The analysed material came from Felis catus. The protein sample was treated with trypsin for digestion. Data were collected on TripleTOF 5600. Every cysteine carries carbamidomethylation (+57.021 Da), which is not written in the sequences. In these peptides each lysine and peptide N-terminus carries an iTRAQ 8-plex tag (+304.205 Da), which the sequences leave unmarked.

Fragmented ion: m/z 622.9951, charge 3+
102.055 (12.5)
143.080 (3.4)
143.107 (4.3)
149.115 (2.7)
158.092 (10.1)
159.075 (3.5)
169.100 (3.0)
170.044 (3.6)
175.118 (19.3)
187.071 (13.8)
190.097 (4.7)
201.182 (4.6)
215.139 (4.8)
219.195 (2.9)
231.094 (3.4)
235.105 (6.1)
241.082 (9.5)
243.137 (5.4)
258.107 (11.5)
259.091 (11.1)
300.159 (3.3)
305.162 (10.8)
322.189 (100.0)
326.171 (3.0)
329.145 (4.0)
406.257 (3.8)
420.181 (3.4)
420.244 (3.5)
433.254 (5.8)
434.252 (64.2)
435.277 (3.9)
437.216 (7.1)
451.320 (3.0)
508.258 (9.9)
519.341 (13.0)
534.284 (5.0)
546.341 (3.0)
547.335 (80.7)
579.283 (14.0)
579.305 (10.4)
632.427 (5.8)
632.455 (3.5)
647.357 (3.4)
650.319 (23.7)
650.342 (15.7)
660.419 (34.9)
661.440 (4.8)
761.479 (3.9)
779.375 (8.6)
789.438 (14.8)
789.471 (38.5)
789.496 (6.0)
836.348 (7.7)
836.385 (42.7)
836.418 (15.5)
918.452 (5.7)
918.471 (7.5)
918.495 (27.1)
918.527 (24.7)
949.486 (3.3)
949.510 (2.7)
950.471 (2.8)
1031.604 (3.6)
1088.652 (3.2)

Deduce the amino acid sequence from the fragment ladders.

The neutral mass of the precursor (m/z 622.9951, 3+) is 1865.963 Da.

From the C-terminus, the y series, with water plus one proton (19.018) as its origin:
y1 175.118: +156.100 = R
y2 322.189: +147.071 = F
y3 437.216: +115.027 = D
y4 508.258: +71.042 = A
y5 579.283: +71.025 = A
y6 650.319: +71.036 = A
y7 779.375: +129.056 = E
y8 836.385: +57.010 = G
y9 949.486: +113.101 = L/I
The gap from the last y ion to the whole peptide (MH+) is 917.48, which corresponds to an unresolved gap

b ladder, read from the N-terminal end, beginning with a proton (1.007):
b1 434.252: +433.245 = E with the terminal +304.21
b2 547.335: +113.083 = L/I
b3 660.419: +113.084 = L/I
b4 789.471: +129.052 = E
b5 918.495: +129.024 = E

The match is ELIEELGEAAADFR (calculated mass 1865.968 Da). Note that the steps do not separate L from I.

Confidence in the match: 99%
Annotated peaks:
175.12  y1
322.19  y2
437.22  y3
508.26  y4
579.28  y5
650.32  y6
779.38  y7
836.39  y8
949.49  y9
434.25  b1
547.34  b2
660.42  b3
789.47  b4
918.50  b5
1031.60  b6
158.09  y1-17
305.16  y2-17
420.18  y3-17
406.26  a1
519.34  a2
632.43  a3
143.08  internal AA
159.08  internal GE-28
187.07  internal GE
231.09  internal EE-28
241.08  internal EE-18
258.11  internal GEA
259.09  internal EE
329.15  internal GEAA
102.06  immonium E